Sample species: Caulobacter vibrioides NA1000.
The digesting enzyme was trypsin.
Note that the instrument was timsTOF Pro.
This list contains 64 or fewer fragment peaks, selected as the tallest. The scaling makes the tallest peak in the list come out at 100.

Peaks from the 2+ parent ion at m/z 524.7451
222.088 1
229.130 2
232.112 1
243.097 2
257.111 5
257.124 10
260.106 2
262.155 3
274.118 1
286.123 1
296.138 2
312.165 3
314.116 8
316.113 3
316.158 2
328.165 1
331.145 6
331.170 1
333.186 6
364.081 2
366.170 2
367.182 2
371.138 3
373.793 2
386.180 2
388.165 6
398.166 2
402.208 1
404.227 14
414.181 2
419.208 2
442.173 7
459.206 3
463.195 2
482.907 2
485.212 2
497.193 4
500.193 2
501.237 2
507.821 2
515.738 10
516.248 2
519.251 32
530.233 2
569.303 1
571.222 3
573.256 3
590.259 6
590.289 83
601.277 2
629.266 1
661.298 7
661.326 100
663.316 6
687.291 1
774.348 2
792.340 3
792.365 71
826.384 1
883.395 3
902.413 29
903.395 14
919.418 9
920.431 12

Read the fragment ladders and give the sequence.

The precursor's neutral mass is 1047.476 Da, given m/z 524.7451 and charge 2+.

y fragments, read from the C-terminus, starting with one water and one proton (19.018):
y2 262.155: +243.137 = a gap that fits D + K, or R + S (order open)
y3 333.186: +71.031 = A
y4 404.227: +71.041 = A
y5 519.251: +115.024 = D
y6 590.289: +71.038 = A
y7 661.326: +71.037 = A
y8 792.365: +131.039 = M
y9 920.431: +128.066 = Q
Step from the last y ion to MH+: 128.05 = a gap that fits Q, or A + G (order open)

b series, N-terminal end first, starting from the mass of a proton (1.007):
b 257.124: +256.117 = maybe Q + Q
b 388.165: +131.041 = M
b 459.206: +71.041 = A
b 530.233: +71.027 = A

These steps get as far as {128.05}QMAADAA{243.137}, leaving the gaps open.

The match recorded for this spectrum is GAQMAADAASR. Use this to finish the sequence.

128.05 = GA (calculated 128.059)
243.137 = SR (calculated 243.133)
The whole peptide comes to 1047.477 Da, against 1047.476 measured.

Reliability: 0.99
What each peak is: y2 262.16, y3 333.19, y4 404.23, y5 519.25, y6 590.29, y7 661.33, y7(2+) 331.17, y8 792.37, y9 920.43, b3 257.12, b4 388.17, b5 459.21, b6 530.23, y3-NH3 316.16, y5-H2O 501.24, y6-NH3 573.26, y8-H2O 774.35, y9-H2O 902.41, y9-NH3 903.40, b4-NH3 371.14, b5-NH3 442.17, a3 229.13, prec-H2O(2+) 515.74, internal-QM-CO 232.11, internal-QM 260.11, internal-AQM 331.15